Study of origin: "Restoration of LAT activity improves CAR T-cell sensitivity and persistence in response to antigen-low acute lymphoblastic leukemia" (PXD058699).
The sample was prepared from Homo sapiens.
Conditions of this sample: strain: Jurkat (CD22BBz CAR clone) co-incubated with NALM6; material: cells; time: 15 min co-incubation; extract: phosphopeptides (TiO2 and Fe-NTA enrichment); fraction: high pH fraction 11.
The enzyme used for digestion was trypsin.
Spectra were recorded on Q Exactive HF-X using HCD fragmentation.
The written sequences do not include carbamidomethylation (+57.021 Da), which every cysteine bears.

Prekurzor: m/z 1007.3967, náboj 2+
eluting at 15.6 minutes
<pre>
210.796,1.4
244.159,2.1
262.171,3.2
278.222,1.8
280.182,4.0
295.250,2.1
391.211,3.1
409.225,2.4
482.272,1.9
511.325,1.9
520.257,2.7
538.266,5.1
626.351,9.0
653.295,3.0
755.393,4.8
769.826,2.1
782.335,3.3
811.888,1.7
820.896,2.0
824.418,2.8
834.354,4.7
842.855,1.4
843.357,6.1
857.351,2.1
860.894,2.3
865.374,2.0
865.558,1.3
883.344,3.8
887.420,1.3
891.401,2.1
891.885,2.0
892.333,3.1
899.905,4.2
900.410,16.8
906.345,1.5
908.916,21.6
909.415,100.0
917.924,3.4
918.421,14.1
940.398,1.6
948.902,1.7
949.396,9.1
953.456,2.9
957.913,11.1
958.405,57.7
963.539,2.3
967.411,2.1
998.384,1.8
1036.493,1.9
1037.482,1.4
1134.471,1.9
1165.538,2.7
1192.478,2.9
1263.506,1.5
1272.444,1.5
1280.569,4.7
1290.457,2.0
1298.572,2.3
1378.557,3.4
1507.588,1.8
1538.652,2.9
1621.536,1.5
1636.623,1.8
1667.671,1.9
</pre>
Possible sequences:
* K[Label:2H(4)]R[Label:13C(6)]SEDES[Phospho]ET[Phospho]EDEEEK[Label:2H(4)] (prob. 99%)
Mods: a SILAC label on K1, a heavy SILAC label on R2, phosphorylation on S7, phosphorylation on T9 and a SILAC label on K15; Precursor error: +5.2 ppm; Explained intensity: 34%; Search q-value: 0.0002; Source protein: DNA replication licensing factor MCM3 (MCM3, P25205); Protein positions: 666-680; Precursor neutral mass: 2012.779 Da
Peak assignments:
958.41: precursor-H3PO4++
626.35: b5
538.27: y4
755.39: b6
280.18: y2
883.34: b14-H3PO4++
1378.56: b11-H3PO4
782.34: y6
262.17: y2-H2O
391.21: y3-H2O
653.30: y5
953.46: b8-H3PO4
824.42: b7-H3PO4
520.26: y4-H2O
409.23: y3
295.25: b2
1290.46: y10-H3PO4
865.37: y7-H3PO4
1134.47: b9-H3PO4
511.33: b4
278.22: b2-NH3
998.38: precursor-H2O++
1507.59: b12-H3PO4
1636.62: b13-H3PO4
1263.51: b10-H3PO4